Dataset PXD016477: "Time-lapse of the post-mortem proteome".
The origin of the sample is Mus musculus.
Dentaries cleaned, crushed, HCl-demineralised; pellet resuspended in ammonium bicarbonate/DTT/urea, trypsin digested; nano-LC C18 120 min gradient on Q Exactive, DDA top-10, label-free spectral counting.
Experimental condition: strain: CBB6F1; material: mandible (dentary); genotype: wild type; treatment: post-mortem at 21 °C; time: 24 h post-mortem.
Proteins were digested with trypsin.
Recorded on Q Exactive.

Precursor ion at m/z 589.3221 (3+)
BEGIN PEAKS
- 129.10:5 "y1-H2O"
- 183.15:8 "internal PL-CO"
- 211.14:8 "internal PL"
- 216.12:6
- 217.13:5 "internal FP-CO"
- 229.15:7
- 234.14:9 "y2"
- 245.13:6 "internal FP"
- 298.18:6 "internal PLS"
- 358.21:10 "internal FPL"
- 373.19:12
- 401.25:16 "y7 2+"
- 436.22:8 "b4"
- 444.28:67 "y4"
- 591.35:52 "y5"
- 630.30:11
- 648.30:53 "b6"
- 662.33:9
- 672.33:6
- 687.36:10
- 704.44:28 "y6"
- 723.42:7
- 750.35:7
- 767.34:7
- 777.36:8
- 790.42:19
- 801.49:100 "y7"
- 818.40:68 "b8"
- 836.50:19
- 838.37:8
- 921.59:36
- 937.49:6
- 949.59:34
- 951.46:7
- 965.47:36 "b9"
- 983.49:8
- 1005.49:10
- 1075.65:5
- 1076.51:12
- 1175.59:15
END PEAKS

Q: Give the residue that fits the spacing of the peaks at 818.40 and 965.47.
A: Observed 147.07, residue mass 147.07, matched to phenylalanine (F).

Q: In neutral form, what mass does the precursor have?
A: The expression (m/z − 1.00728) × 3 evaluates to 1764.944 Da.

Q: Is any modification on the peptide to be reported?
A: No modification to report.

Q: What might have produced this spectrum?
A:
* KSGYPDIGFPLFPLSK | 99%

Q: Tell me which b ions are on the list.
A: b4, b6, b8 and b9.